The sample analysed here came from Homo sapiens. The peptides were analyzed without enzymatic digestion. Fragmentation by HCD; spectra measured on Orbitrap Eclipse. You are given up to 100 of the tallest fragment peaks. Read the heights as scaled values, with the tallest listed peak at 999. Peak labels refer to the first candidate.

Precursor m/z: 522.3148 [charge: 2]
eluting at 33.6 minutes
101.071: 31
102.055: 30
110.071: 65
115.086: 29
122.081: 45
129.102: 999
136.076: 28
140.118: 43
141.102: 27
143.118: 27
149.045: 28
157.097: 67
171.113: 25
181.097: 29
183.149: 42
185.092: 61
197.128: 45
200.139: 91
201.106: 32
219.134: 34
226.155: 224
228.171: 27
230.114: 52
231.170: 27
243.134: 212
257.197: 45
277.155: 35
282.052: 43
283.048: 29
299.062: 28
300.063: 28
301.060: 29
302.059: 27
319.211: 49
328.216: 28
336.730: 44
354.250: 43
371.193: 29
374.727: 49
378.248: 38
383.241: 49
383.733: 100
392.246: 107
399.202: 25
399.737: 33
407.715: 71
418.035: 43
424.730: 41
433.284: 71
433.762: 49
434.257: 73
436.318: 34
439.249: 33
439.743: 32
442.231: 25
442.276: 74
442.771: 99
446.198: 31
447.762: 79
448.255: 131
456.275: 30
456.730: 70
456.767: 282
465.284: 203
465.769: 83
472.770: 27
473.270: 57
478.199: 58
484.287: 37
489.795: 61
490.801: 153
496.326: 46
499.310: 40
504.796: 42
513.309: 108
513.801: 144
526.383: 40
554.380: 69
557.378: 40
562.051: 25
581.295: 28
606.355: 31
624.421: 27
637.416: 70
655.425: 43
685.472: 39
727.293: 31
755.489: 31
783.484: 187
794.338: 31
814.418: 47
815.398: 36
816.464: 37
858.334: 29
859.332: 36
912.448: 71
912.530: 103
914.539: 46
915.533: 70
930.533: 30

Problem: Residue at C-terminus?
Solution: Residue: leucine or isoleucine (L/I).

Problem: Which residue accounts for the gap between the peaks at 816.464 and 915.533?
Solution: The gap is 99.069, which matches valine (V), residue mass 99.068.

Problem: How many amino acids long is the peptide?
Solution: Its length is 9 residues.

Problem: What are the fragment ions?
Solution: 816.46 = y7, 915.53 = y8, 228.17 = b2, 554.38 = b5, 655.43 = b6, 328.22 = b6++, 783.48 = b7, 392.25 = b7++, 912.53 = b8, 456.77 = b8++, 243.13 = y2-H2O, 371.19 = y3-H2O, 637.42 = b6-H2O, 319.21 = b6-H2O++, 383.24 = b7-H2O++, 383.73 = b7-NH3++, 447.76 = b8-H2O++, 448.26 = b8-NH3++, 526.38 = a5, 755.49 = a7, 513.31 = prec-H2O++, 513.80 = prec-NH3++, 101.07 = Imm-Q, 102.06 = Imm-E

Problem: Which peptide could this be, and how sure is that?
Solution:
  KVRGLTQEL (prob. 99%)

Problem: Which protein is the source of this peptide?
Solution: Ninein (NIN, Q8N4C6), residues 754 to 762.